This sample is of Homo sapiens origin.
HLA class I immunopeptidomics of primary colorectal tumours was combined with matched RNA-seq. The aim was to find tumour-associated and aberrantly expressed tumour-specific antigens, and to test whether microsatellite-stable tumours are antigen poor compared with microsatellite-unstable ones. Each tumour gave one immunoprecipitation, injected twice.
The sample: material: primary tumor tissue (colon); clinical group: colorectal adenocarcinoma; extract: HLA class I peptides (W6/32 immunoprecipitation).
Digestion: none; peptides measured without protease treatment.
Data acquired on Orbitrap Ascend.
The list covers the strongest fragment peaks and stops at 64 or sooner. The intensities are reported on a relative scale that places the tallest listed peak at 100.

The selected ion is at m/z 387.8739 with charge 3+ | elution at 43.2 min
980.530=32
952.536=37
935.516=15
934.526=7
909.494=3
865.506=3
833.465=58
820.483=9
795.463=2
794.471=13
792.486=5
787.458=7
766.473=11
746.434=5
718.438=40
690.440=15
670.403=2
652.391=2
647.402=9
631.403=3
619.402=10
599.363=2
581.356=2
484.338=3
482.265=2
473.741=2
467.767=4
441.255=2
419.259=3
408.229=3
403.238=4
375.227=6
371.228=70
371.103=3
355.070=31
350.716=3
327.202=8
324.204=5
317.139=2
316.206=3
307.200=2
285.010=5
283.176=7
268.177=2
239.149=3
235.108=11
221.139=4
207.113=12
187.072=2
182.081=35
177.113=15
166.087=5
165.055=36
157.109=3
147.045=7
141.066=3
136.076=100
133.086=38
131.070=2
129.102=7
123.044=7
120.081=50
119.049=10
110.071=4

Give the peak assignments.
182.081 y1+ | 484.338 b4+ | 647.402 b5+ | 324.204 b5++ | 718.438 b6+ | 833.465 b7+ | 980.530 b8+ | 268.177 b2-NH3+ | 350.716 b6-H2O++ | 408.229 b7-H2O++ | 619.402 a5+ | 690.440 a6+ | 952.536 a8+ | 187.072 int AD | 207.113 int AY-CO | 235.108 int AY | 120.081 F immonium | 136.076 Y immonium

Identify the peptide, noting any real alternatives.
RKKAYADFY (99%)

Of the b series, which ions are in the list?
b4, b5, b6, b7 and b8.

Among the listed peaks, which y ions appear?
y1.